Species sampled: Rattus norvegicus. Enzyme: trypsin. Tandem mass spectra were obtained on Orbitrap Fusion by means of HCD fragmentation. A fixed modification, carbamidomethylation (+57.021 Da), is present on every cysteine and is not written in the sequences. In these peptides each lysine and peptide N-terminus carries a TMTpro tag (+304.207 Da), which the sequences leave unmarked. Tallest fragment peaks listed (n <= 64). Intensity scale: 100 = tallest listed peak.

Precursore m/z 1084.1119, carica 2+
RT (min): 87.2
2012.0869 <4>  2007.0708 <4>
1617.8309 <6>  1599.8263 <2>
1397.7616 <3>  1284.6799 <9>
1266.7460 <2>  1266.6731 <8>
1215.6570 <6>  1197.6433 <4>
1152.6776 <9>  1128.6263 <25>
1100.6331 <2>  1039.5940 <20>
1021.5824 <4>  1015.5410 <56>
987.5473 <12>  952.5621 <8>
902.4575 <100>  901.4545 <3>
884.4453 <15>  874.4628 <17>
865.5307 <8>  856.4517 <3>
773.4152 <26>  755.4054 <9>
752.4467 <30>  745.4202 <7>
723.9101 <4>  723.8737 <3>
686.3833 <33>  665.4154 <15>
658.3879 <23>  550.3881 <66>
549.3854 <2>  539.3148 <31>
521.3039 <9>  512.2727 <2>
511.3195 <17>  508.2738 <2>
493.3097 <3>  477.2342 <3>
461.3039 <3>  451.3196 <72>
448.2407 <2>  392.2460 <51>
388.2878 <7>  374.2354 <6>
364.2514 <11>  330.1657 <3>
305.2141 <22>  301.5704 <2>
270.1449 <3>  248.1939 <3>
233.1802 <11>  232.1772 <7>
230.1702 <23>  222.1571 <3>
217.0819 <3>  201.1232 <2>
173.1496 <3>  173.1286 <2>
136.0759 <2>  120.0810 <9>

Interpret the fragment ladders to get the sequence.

Neutral precursor mass: 2166.209 Da, from m/z 1084.1119 at charge 2+.

y ions in order from the C-terminus, measured from water plus a proton (19.018):
y1 451.3196: +432.3018 = K(+304.21)
y2 550.3881: +99.0685 = V
y3 665.4154: +115.0273 = D
y4 752.4467: +87.0313 = S
y5 865.5307: +113.0840 = L/I
y6 952.5621: +87.0314 = S
y7 1039.5940: +87.0319 = S
y8 1152.6776: +113.0836 = L/I
From the final y ion to the full peptide (MH+): 1014.54 = a stretch of undetermined residues

Stepping through the b ions from the N-terminus, beginning from a proton (1.007):
b1 392.2460: +391.2387 = S with the terminal +304.21
b2 539.3148: +147.0688 = F
b3 686.3833: +147.0685 = F
b4 773.4152: +87.0319 = S
b5 902.4575: +129.0423 = E
b6 1015.5410: +113.0835 = L/I
b7 1128.6263: +113.0853 = L/I
b8 1215.6570: +87.0307 = S
b? 1617.8309: +402.1739 = a stretch of undetermined residues
How far from the last b ion to MH+ minus water? 531.38 = a gap that may be K(+304.21) + V (this step gives no order)

Matched to SFFSEIISSISDVK, 2166.207 Da calc. Note that the steps do not separate L from I.

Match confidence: secure
Annotated peaks: Imm-F 120.0810 | int IS-CO 173.1286 | int IS 201.1232 | int SE 217.0819 | cleaved tag 305.2141 | int SEI 330.1657 | a1 364.2514 | b1 392.2460 | y1 451.3196 | int FSEI 477.2342 | a2 511.3195 | b2-H2O 521.3039 | b2 539.3148 | y2 550.3881 | a3 658.3879 | y3 665.4154 | b3 686.3833 | a4 745.4202 | y4 752.4467 | b4-H2O 755.4054 | b4 773.4152 | y5 865.5307 | a5 874.4628 | b5-H2O 884.4453 | b5 902.4575 | y6 952.5621 | a6 987.5473 | b6 1015.5410 | y7-H2O 1021.5824 | y7 1039.5940 | a7 1100.6331 | b7 1128.6263 | y8 1152.6776 | b8-H2O 1197.6433 | b8 1215.6570 | b9-H2O 1284.6799 | b10-H2O 1397.7616 | b12-H2O 1599.8263 | b12 1617.8309